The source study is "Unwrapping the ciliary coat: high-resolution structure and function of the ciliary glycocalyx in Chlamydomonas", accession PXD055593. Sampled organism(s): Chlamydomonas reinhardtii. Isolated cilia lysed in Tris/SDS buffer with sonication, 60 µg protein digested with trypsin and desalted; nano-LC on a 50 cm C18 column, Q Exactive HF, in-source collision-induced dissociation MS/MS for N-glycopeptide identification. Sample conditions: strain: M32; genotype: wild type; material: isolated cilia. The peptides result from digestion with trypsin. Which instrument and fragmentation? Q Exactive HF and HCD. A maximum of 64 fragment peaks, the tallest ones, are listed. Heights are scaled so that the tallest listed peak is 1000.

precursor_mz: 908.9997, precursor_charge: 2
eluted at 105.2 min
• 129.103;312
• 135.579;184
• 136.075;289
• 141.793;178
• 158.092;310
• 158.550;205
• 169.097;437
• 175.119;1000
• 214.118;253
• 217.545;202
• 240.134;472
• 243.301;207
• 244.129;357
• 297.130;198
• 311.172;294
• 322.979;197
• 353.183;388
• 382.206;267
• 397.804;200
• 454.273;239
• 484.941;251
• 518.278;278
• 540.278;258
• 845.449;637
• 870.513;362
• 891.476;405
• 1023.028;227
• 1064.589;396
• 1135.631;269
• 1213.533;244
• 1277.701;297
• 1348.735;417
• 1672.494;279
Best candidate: ASPAAAAAAAGHGAVVQLQR, highly likely
PTMs: none | Precursor error: +8.0 ppm | Explained intensity: 44% | Backbone bonds with an ion: 6 of 19 | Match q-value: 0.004 | Protein match: 5-methyltetrahydropteroyltriglutamate--homocysteine S-methyltransferase (CHLRE_03g180750v5, A8JH37)
Assignments:
* 158.092 = y1-NH3
* 175.119 = y1
* 214.118 = AAA internal
* 240.134 = PAA internal
* 311.172 = PAAA internal
* 382.206 = PAAAA internal
* 540.278 = b7
* 870.513 = y8
* 1064.589 = y10
* 1135.631 = y11
* 1277.701 = y13
* 1348.735 = y14